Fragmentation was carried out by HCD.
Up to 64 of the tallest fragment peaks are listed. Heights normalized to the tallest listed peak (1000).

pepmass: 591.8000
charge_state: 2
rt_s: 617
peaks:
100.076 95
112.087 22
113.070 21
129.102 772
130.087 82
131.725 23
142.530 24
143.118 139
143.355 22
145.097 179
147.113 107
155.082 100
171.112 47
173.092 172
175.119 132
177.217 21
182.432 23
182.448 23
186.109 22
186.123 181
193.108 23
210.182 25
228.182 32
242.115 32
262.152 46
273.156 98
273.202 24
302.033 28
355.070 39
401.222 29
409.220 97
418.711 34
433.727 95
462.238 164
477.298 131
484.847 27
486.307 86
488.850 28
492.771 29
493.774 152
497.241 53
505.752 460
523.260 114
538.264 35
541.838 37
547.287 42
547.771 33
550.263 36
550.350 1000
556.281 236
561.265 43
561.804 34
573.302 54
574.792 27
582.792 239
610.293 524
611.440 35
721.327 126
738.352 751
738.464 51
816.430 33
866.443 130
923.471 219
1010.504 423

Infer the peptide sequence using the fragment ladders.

The precursor at m/z 591.8000, charge 2+, has a neutral mass of 1181.585 Da.

y series | from C-terminus | start H2O + H+ (19.018):
y1 175.119: +156.101 = R
y2 262.152: +87.033 = S
y3 409.220: +147.068 = F
y4 523.260: +114.040 = N
y5 610.293: +87.033 = S
y6 738.352: +128.059 = Q
y7 866.443: +128.091 = K
y8 923.471: +57.028 = G
y9 1010.504: +87.033 = S
The whole peptide (MH+) lies 172.09 above the last y ion, matching a gap consistent with A + T

b fragments, read from the N-terminus, starting with one proton (1.007):
b2 173.092: +172.085 = a gap consistent with A + T
b? 573.302: +400.210 = a stretch of undetermined residues

These steps get as far as <gap 172.085>SGKQSNFSR, leaving the gaps open.

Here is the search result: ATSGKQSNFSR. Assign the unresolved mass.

172.085: AT, 172.085 by calculation
Calculated mass 1181.579 Da; observed 1181.585 Da.

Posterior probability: 99%
Interpreted peaks:
| m/z | ion |
|---|---|
| 112.087 | Imm-R-17 |
| 145.097 | a2 |
| 155.082 | b2-18 |
| 173.092 | b2 |
| 175.119 | y1 |
| 186.123 | int(GK) |
| 242.115 | b3-18 |
| 262.152 | y2 |
| 273.156 | int(SGK) |
| 409.220 | y3 |
| 433.727 | y7(2+) |
| 462.238 | y8(2+) |
| 497.241 | y9-17(2+) |
| 505.752 | y9(2+) |
| 523.260 | y4 |
| 547.771 | y10-17(2+) |
| 556.281 | y10(2+) |
| 573.302 | b6 |
| 582.792 | p-18(2+) |
| 610.293 | y5 |
| 721.327 | y6-17 |
| 738.352 | y6 |
| 866.443 | y7 |
| 923.471 | y8 |
| 1010.504 | y9 |